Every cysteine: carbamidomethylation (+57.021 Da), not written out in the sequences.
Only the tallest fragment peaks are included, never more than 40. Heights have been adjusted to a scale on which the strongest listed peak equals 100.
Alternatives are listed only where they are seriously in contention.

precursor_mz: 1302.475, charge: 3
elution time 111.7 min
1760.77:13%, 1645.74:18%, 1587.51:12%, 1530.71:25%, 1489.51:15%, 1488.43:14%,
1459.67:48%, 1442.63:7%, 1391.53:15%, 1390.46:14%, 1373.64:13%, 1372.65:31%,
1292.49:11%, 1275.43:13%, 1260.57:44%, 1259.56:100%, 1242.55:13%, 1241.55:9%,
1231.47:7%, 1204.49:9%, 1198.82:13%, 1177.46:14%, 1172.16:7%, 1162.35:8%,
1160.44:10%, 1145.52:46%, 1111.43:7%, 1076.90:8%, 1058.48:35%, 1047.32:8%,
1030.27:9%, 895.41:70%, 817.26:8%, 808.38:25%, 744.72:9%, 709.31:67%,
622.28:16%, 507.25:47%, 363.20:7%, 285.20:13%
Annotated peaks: nothing assigned
Peptide: unidentified
Observed mass: 3904.403 Da

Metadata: The specimen is from Homo sapiens. Recorded for this sample: strain: Jurkat (CD22BBz CAR clone) co-incubated with NALM6; material: cells; time: 15 min co-incubation; extract: phosphopeptides (TiO2 and Fe-NTA enrichment); fraction: high pH fraction 11. The protease here was trypsin. Instrument = Q Exactive HF-X; fragmentation = HCD.